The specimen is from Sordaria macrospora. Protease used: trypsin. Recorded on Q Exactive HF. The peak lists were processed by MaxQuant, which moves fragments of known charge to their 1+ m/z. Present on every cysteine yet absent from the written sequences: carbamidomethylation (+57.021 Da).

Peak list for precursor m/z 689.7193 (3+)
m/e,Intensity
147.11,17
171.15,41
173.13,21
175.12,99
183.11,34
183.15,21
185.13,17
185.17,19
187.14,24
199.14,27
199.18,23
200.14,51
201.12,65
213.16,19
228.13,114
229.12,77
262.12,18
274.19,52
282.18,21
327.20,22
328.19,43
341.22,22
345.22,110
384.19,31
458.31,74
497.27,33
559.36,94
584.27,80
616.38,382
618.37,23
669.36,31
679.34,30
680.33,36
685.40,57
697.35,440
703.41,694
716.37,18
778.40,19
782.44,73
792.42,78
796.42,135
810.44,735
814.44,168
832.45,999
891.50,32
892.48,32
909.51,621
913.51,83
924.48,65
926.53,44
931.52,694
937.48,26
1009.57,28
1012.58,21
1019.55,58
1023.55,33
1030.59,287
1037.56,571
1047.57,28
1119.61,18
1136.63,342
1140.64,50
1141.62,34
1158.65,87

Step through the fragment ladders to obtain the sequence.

Taking the precursor at m/z 689.7193 with its charge of 3+, we get a neutral mass of 2066.136 Da.

y ions in order from the C-terminus, measured from water plus a proton (19.018):
y1 175.12: +156.10 = R
y2 274.19: +99.07 = V
y3 345.22: +71.03 = A
y4 458.31: +113.09 = L/I
y5 559.36: +101.05 = T
y6 616.38: +57.02 = G
y7 703.41: +87.03 = S
y8 832.45: +129.04 = E
y9 931.52: +99.07 = V
y10 1030.59: +99.07 = V
y11 1158.65: +128.06 = Q
Remaining mass between the last y ion and MH+: 908.49 = a stretch of undetermined residues

b series, N-terminal residue first, counted from a proton (1.007):
b ion 282.18: +281.17 = a stretch of undetermined residues
b ion 497.27: +215.09 = a mass that would fit N + T, or Q + S
b ion 697.35: +200.08 = a mass that would fit A + E
b ion 810.44: +113.09 = L/I
b ion 909.51: +99.07 = V
b ion 1037.56: +128.05 = Q
b ion 1136.63: +99.07 = V

Sequence with mass gaps: [281.17][215.09][200.08]LVQVVESGTLAVR. Each L may be isoleucine.

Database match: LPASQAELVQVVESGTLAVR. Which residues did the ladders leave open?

LPA accounts for the 281.17 gap (calc. 281.174).
SQ accounts for the 215.09 gap (calc. 215.091).
AE accounts for the 200.08 gap (calc. 200.080).
The whole peptide comes to 2066.137 Da, against 2066.136 measured.

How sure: almost certain
Peak labels: y1 175.12 | y2 274.19 | y3 345.22 | y4 458.31 | y5 559.36 | y6 616.38 | y7 703.41 | y8 832.45 | y9 931.52 | y10 1030.59 | y11 1158.65 | b3 282.18 | b5 497.27 | b7 697.35 | b8 810.44 | b9 909.51 | b10 1037.56 | b11 1136.63 | y7-18 685.40 | y8-18 814.44 | y9-18 913.51 | y10-18 1012.58 | y11-18 1140.64 | y11-17 1141.62 | b7-18 679.34 | b8-18 792.42 | b9-18 891.50 | b9-17 892.48 | b10-18 1019.55 | b11-17 1119.61 | a2 183.15 | a7 669.36 | a8 782.44 | a10 1009.57 | VV-28 internal 171.15 | LA internal 185.13 | LV-28 internal 185.17 | VV internal 199.14 | VQ-28 internal 200.14 | VE-28 internal 201.12 | LV internal 213.16 | VQ internal 228.13 | VE internal 229.12 | VQV internal 327.20 | VVE internal 328.19 | LVQ internal 341.22 | PASQ internal 384.19 | PASQAE internal 584.27